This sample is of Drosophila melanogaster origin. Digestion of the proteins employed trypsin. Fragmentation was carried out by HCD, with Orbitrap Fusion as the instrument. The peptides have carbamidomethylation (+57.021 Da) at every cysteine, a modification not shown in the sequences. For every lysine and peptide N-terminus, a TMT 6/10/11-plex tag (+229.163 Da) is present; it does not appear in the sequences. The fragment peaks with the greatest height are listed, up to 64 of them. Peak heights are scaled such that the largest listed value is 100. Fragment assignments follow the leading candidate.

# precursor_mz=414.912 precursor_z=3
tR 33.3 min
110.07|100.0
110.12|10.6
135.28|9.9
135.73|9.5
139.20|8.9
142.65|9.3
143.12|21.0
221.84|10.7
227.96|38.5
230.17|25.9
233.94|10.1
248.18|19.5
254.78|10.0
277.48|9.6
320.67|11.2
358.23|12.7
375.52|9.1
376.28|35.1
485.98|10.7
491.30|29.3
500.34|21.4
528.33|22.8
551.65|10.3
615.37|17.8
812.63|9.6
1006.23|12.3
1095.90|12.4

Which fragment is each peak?
110.07	H immonium
230.17	whole tag
358.23	b2
376.28	y1
491.30	y2
500.34	a4
528.33	b4
615.37	b5

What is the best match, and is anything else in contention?
GAGISHDK - 0.99

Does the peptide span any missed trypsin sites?
No missed sites.

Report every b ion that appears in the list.
b2, b4 and b5.